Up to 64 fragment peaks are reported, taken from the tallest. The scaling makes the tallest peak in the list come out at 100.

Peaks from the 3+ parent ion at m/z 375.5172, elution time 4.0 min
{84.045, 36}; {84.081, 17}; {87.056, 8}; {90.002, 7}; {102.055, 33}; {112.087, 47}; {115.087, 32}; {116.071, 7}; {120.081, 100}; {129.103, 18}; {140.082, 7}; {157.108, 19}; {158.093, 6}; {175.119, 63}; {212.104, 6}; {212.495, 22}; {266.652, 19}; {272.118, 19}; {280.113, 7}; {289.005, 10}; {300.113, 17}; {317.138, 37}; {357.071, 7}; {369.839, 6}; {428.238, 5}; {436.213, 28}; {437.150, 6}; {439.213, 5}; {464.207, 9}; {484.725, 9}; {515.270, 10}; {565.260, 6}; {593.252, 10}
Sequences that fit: {"RC[Carbamidomethyl]FESNRR": 0.99}
Modified residues: carbamidomethylation on C2
Chemical formula: C44H73N19O14S
Theoretical neutral mass: 1123.5305 Da
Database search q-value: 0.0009
Protein: Cysteine rich repeat-containing protein (SAMN04488557_0188, A0A1I7MTW3)
Position in protein: 55-62
Residues whose order the peaks leave open: S5-R7
Peak identities: 84.045 (E-H2O immonium); 87.056 (N immonium); 102.055 (E immonium); 112.087 (R-NH3 immonium); 120.081 (F immonium); 157.108 (y(1)-H2O); 158.093 (y(1)-NH3); 175.119 (y(1)); 266.652 (y(4)++); 300.113 (b(2)-NH3); 317.138 (b(2)); 369.839 (parent-NH3+++); 428.238 (y(3)-NH3); 436.213 (a(3)); 437.150 (internal-C[Carbamidomethyl]FE); 464.207 (b(3)); 484.725 (y(7)++); 515.270 (y(4)-NH3); 565.260 (a(4)); 593.252 (b(4))

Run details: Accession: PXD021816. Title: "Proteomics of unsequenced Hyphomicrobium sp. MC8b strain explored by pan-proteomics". The sample is from Hyphomicrobium sp. MC8b. Cleaved with trypsin. The mass spectrometer used for acquisition was Q Exactive HF.